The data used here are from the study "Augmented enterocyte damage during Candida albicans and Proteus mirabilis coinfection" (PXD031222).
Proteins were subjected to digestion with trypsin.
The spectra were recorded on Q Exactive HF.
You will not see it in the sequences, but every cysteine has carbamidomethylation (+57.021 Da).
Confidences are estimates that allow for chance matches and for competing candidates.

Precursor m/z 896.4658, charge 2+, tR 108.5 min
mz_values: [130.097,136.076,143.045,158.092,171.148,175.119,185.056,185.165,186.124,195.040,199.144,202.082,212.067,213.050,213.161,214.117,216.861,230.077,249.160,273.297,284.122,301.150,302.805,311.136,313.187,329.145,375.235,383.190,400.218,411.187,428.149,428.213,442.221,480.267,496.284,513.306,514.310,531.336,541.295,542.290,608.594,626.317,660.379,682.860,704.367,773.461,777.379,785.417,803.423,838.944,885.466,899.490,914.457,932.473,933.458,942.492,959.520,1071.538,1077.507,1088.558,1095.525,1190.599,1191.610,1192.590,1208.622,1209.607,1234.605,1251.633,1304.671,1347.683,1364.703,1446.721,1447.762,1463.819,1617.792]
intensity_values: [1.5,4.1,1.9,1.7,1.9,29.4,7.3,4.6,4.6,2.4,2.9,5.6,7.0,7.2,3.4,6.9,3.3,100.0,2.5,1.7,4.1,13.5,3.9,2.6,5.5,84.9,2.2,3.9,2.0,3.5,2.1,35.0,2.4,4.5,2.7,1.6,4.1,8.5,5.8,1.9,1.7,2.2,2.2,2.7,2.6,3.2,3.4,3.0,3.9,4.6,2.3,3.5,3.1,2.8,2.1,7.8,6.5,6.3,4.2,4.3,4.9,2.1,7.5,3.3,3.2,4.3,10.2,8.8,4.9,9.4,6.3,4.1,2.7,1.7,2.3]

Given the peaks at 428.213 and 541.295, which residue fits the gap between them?
Spacing 113.082 -> leucine or isoleucine (L/I), residue mass 113.084.

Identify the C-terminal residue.
R, that is, arginine.

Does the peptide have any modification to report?
No, there is none to report.

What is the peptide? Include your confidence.
* DNVVIYEGELESLRR [99%]

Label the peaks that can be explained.
y1: 175.119
y4: 531.336
y5: 660.379
y6: 773.461
y8: 959.520
y8^2: 480.267
y9: 1088.558
y10: 1251.633
y10^2: 626.317
y11: 1364.703
y11^2: 682.860
y14^2: 838.944
b2: 230.077
b3: 329.145
b4: 428.213
b5: 541.295
b6: 704.367
b14: 1617.792
y1-NH3: 158.092
y4-NH3: 514.310
y7-NH3: 885.466
y8-NH3: 942.492
y9-NH3: 1071.538
y10-NH3: 1234.605
y11-NH3: 1347.683
b2-H2O: 212.067
b2-NH3: 213.050
b3-H2O: 311.136
b4-NH3: 411.187
a2: 202.082
a3: 301.150
a4: 400.218
a5: 513.306
internal VV-CO: 171.148
internal VI-CO: 185.165
internal NV-CO: 186.124
internal VV: 199.144
internal VI: 213.161
internal NV: 214.117
internal NVV: 313.187
Y immonium: 136.076